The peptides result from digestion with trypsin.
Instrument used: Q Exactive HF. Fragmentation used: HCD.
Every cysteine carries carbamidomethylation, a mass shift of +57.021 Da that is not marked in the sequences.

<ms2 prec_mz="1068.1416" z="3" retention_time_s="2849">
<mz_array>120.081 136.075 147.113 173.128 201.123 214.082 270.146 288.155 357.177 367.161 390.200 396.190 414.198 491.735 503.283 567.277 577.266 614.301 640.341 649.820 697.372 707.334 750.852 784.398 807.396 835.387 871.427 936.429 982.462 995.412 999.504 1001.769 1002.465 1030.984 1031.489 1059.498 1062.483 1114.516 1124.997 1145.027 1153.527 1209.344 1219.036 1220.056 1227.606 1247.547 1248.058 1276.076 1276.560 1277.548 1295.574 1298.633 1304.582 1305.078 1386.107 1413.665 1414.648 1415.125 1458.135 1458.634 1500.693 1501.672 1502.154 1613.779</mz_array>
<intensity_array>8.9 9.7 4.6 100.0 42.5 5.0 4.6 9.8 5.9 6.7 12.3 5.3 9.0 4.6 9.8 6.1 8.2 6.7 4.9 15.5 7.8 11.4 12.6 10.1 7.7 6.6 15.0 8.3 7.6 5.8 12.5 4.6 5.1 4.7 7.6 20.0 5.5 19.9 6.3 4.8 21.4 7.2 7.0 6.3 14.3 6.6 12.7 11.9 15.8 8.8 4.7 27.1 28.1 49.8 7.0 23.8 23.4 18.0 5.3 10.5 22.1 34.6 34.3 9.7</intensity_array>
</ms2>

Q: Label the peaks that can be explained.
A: 120.081 [imm(F)] | 136.075 [imm(Y)] | 147.113 [y1] | 173.128 [a2] | 201.123 [b2] | 270.146 [b3-H2O] | 288.155 [b3] | 357.177 [b4-H2O] | 390.200 [y3] | 414.198 [b5-H2O] | 491.735 [y9-NH3++] | 503.283 [y4] | 577.266 [b6-H2O] | 614.301 [y11++] | 640.341 [y5] | 649.820 [y12++] | 697.372 [y6] | 707.334 [y13++] | 750.852 [y14++] | 784.398 [y7] | 807.396 [y15++] | 871.427 [y8] | 982.462 [y9-NH3] | 1002.465 [y19++] | 1030.984 [y20++] | 1031.489 [y20++ M+1] | 1059.498 [y21++] | 1114.516 [y10] | 1124.997 [y22++] | 1145.027 [y23-NH3++] | 1153.527 [y23++] | 1219.036 [y24++] | 1227.606 [y11] | 1247.547 [y25++] | 1248.058 [y25++ M+1] | 1276.076 [y26++] | 1295.574 [y27-H2O++] | 1298.633 [y12] | 1304.582 [y27++] | 1305.078 [y27++ M+1] | 1386.107 [y28++] | 1413.665 [y13] | 1458.135 [y30++] | 1458.634 [y30++ M+1] | 1500.693 [y14] | 1501.672 [y31++] | 1613.779 [y15]

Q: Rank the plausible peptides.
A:
1. TVSSGYGGGMGMGGGGFELSN[Deamidated]ALDQSSGHLNEK - very high, 99%